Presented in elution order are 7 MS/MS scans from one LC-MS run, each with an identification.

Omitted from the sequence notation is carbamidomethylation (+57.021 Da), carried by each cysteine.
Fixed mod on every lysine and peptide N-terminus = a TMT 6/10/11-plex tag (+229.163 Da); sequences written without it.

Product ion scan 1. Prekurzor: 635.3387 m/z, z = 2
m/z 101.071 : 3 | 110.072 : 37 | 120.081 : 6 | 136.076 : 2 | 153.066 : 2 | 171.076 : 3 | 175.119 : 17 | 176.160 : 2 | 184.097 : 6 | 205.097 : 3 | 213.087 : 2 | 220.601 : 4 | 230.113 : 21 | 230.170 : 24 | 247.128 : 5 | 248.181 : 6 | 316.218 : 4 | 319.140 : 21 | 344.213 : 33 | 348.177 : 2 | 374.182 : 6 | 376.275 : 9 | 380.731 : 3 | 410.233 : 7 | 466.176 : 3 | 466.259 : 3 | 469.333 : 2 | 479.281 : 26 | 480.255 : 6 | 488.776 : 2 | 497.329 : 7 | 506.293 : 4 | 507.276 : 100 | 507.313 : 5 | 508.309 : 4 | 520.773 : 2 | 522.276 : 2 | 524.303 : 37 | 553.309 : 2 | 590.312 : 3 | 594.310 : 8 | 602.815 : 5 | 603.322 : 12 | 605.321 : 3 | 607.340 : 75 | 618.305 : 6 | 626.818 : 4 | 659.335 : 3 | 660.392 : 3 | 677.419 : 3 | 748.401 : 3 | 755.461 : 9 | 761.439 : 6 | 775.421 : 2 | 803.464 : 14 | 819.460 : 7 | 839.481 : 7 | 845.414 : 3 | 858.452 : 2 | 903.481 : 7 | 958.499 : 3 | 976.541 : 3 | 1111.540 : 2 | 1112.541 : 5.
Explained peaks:
y1	175.12
y5	748.40
b2	522.28
b3	659.34
b4	845.41
b5	958.50
y4-NH3	594.31
imm H	110.07
imm Y	136.08
cleaved tag	230.17
Peptide call: YEHWLHR
How sure: fairly high, 90%
Chemical formula: C57[13C]4H85N16[15N]O13; Theoretical neutral mass: 1268.6617 Da; Precursor error: +0.9 ppm; Backbone bonds with an ion: 5 of 6

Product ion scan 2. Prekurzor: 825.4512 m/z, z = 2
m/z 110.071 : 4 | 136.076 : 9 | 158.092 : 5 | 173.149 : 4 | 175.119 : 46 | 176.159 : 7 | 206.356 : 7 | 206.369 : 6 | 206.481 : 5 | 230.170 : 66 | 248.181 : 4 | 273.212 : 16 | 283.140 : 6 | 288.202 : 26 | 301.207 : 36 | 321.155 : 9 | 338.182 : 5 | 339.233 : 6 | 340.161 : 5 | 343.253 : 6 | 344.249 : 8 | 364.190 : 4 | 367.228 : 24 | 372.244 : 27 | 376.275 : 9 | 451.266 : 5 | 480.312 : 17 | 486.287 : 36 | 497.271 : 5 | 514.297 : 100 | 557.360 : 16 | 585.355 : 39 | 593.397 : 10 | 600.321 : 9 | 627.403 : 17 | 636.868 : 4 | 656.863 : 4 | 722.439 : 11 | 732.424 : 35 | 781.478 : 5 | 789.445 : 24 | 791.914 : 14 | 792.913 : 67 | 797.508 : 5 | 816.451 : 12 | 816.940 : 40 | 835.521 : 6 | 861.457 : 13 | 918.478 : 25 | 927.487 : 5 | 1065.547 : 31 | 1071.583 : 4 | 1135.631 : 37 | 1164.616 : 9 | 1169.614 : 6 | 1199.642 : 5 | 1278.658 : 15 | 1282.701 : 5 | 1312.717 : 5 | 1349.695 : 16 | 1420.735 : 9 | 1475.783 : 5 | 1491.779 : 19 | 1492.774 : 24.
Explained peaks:
y1	175.12
y2	338.18
y3	451.27
y7	861.46
y8	918.48
y9	1065.55
y10	1164.62
y11	1278.66
y12	1349.70
b1	301.21
b2	372.24
b3	486.29
b4	585.36
b5	732.42
b6	789.45
b9	1071.58
b10	1199.64
b11	1312.72
b12	1475.78
y1-NH3	158.09
y2-NH3	321.16
a1	273.21
a2	344.25
a4	557.36
precursor-H2O^2	816.45
precursor-NH3^2	816.94
int. PGQ	283.14
int. GPGQ	340.16
imm Y	136.08
cleaved tag	230.17
Peptide call: AANVFGPGQQLYR
How sure: high, 99%
Chemical formula: C72[13C]4H117N20[15N]O20; Theoretical neutral mass: 1648.8888 Da; Precursor error: -0.6 ppm; Backbone bonds with an ion: 10 of 12

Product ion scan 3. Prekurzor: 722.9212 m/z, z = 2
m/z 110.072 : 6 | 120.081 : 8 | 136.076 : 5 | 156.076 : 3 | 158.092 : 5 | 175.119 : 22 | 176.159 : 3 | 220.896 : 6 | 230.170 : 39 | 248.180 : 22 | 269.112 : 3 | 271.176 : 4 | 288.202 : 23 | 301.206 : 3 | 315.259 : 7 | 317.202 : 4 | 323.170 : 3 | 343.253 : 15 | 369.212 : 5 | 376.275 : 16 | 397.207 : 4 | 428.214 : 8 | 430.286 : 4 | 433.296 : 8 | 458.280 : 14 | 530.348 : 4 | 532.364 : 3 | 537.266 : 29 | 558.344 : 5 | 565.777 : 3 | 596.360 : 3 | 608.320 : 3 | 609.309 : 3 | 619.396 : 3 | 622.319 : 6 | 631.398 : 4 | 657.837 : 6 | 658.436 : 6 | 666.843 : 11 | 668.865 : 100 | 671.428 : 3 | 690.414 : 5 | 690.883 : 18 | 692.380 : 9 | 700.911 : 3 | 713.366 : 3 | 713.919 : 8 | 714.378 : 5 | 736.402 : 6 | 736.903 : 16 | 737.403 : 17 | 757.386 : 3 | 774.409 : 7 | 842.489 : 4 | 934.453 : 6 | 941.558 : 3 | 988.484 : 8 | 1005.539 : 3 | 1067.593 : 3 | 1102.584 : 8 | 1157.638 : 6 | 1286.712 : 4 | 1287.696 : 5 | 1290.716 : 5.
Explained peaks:
y1	175.12
y2	288.20
y8	774.41
y11	1102.58
b1	343.25
b2	430.29
b3	558.34
b4	671.43
b7	842.49
b8	941.56
b10	1157.64
y1-NH3	158.09
y2-NH3	271.18
y8-NH3	757.39
a1	315.26
a3	530.35
precursor-H2O^2	713.92
cleaved tag	230.17
Peptide call: LSQLGGGVSELR
How sure: high, 99%
Chemical formula: C59[13C]4H110N17[15N]O20; Theoretical neutral mass: 1443.8248 Da; Precursor error: +2.1 ppm; Backbone bonds with an ion: 8 of 11

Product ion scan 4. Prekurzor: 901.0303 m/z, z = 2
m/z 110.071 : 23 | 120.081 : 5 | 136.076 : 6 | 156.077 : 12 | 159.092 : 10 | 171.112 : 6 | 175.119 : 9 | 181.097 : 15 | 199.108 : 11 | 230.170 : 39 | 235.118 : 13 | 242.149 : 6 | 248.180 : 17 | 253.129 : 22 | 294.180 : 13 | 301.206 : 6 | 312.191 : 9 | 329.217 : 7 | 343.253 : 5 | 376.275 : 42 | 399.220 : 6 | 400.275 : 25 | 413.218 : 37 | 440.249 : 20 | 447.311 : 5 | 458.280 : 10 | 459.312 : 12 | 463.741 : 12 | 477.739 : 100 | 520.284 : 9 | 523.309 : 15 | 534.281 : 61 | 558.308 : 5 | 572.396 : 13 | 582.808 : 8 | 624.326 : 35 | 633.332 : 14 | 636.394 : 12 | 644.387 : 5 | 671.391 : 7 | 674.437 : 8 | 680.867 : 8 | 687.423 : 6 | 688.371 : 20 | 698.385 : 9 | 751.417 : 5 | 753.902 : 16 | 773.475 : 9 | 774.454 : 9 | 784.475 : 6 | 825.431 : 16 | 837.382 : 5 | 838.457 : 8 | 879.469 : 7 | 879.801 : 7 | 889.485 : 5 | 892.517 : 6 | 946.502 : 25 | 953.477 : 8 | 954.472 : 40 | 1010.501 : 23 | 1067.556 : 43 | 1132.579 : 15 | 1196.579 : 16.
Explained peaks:
y1	376.28
y2	447.31
y4	674.44
b3	558.31
b4	671.39
b5	784.48
precursor-NH3^2	892.52
cleaved tag	230.17
Peptide call: QEALLLDDINAK
How sure: fairly high, 90%
Chemical formula: C74[13C]8H139N17[15N]2O25; Theoretical neutral mass: 1800.0399 Da; Precursor error: +3.4 ppm; Backbone bonds with an ion: 6 of 11
Another precursor seems to contribute: IDTEHELPTLQWGDSDIM[+15.9949]K, 3+, precursor 901.46. Ions: b2 458.28, y2 523.31, y3 636.39, b4 688.37, y4 751.42, b5 825.43, y5 838.46, y6 953.48, b6 954.47, y7 1010.50, b7 1067.56, y8 1196.58

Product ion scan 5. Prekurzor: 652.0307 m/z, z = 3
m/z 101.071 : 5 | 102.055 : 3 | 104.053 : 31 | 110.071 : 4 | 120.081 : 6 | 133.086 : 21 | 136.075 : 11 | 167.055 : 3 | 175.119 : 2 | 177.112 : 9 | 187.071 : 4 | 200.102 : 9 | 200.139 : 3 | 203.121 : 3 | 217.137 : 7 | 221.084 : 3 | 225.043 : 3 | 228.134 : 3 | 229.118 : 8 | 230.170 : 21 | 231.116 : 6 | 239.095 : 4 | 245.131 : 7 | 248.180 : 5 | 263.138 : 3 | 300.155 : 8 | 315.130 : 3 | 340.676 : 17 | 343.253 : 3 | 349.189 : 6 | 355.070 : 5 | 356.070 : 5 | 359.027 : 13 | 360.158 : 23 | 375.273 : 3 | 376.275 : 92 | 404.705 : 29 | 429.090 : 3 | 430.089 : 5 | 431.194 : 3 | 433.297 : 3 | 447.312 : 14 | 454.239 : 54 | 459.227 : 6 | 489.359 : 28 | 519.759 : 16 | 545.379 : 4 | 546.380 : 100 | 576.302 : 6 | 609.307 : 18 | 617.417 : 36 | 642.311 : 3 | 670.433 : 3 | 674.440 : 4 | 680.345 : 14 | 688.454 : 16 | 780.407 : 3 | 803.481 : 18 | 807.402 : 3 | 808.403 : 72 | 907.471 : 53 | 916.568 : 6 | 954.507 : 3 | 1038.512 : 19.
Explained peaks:
y1	376.28
y2	489.36
y3	546.38
y4	617.42
y5	688.45
y6	803.48
y7	916.57
b3	609.31
b4	680.35
b5	808.40
b6	907.47
b7	1038.51
a5	780.41
int. DA	187.07
int. AQ	200.10
int. QV-CO	200.14
int. VM-CO	203.12
int. ML-CO	217.14
int. QV	228.13
int. LD	229.12
int. VM	231.12
int. ML	245.13
int. LDA	300.16
int. DAAG	315.13
int. MLD	360.16
int. MLDA	431.19
int. VMLD	459.23
imm Q	101.07
imm E	102.06
imm M	104.05
imm Y	136.08
cleaved tag	230.17
Peptide call: SYEAQVMLDAAGIK
How sure: high, 99%
Chemical formula: C81[13C]8H146N18[15N]2O26S; Theoretical neutral mass: 1953.0647 Da; Precursor error: +2.9 ppm; Backbone bonds with an ion: 11 of 13

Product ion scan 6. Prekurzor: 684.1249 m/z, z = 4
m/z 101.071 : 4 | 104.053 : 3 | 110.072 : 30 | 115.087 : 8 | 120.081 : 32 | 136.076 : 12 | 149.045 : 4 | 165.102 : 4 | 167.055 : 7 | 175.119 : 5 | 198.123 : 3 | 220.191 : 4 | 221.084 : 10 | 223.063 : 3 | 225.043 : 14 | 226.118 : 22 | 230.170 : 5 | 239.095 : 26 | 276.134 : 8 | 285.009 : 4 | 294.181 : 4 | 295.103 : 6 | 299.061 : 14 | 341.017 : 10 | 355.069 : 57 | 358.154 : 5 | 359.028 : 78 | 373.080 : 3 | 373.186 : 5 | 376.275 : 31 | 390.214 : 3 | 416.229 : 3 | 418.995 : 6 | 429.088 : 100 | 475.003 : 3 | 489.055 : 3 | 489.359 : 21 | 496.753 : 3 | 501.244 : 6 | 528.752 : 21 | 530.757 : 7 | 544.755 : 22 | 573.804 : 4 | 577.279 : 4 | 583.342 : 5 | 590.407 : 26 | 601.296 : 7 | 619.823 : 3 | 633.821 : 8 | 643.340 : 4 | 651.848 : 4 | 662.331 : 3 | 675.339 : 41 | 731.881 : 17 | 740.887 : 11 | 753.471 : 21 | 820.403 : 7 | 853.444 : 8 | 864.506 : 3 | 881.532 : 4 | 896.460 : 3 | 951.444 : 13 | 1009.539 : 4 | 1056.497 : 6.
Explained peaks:
y1	376.28
y2	489.36
y3	590.41
y4	753.47
y5	881.53
b7	1056.50
b7^2	528.75
b8^2	577.28
b9^2	633.82
b11^2	740.89
b13^2	853.44
y5-NH3	864.51
b10-H2O^2	675.34
b11-H2O^2	731.88
int. PQF	373.19
int. PQFQ	501.24
imm Q	101.07
imm M	104.05
imm H	110.07
imm F	120.08
imm Y	136.08
cleaved tag	230.17
Peptide call: IM[+15.9949]EQGHDPLTLPQFQYTLK
How sure: high, 99%
Chemical formula: C119[13C]8H199N27[15N]2O35S; Theoretical neutral mass: 2732.4613 Da; Precursor error: +3.4 ppm; Backbone bonds with an ion: 10 of 18

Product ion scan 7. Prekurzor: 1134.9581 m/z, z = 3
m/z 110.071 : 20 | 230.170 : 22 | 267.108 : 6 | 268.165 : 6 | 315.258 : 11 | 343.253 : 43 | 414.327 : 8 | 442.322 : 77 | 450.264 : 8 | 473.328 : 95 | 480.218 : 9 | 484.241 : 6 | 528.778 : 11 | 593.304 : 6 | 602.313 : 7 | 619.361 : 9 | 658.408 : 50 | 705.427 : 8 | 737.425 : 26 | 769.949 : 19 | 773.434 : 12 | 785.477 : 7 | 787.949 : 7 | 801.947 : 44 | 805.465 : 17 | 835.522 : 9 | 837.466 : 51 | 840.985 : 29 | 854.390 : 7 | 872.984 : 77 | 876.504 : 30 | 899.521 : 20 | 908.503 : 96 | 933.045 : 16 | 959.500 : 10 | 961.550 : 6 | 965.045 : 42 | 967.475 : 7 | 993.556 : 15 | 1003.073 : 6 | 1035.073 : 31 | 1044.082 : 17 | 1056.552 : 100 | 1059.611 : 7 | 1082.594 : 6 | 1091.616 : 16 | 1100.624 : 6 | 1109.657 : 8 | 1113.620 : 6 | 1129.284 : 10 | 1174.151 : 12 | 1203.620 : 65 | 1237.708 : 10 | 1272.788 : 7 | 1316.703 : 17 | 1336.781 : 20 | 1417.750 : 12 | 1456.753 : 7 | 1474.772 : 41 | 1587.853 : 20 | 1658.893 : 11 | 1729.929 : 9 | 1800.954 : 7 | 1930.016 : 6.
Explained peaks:
y2	473.33
y4	658.41
y5	773.43
y7	959.50
y8	1056.55
y8^2	528.78
y9	1203.62
y9^2	602.31
y10	1316.70
y11	1417.75
y12	1474.77
y13	1587.85
y14	1658.89
y15	1729.93
y16	1800.95
y17	1930.02
b1	343.25
b2	442.32
b5	785.48
b6	899.52
b8	1109.66
b10	1237.71
b11	1336.78
b12^2	737.43
b13^2	801.95
b14^2	837.47
b15^2	872.98
b16^2	908.50
b17^2	965.05
b18^2	993.56
b19^2	1044.08
b20^2	1100.62
b21^2	1174.15
y9-H2O^2	593.30
y12-H2O	1456.75
b6-CH4SO	835.52
b11-CH4SO	1272.79
b19-H2O^2	1035.07
b20-H2O^2	1091.62
a1	315.26
a2	414.33
precursor-CH4SO^3	1113.62
precursor-NH3^3	1129.28
int. HE	267.11
int. PIG	268.17
imm H	110.07
cleaved tag	230.17
Peptide call: IVPM[+15.9949]VNPIGAVHEAAAIGTIFPGEDGQPK
How sure: high, 99%
Chemical formula: C148[13C]8H250N36[15N]2O44S; Theoretical neutral mass: 3401.8423 Da; Precursor error: +3.0 ppm; Backbone bonds with an ion: 21 of 28

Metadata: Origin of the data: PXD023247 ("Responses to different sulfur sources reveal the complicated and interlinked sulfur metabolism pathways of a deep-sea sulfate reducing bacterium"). Sample species: Oceanidesulfovibrio marinus. Sample details: run type: fraction series; strain: CS1; material: cells. The proteins had been digested by trypsin. Instrument: Q Exactive Plus; fragmentation: HCD.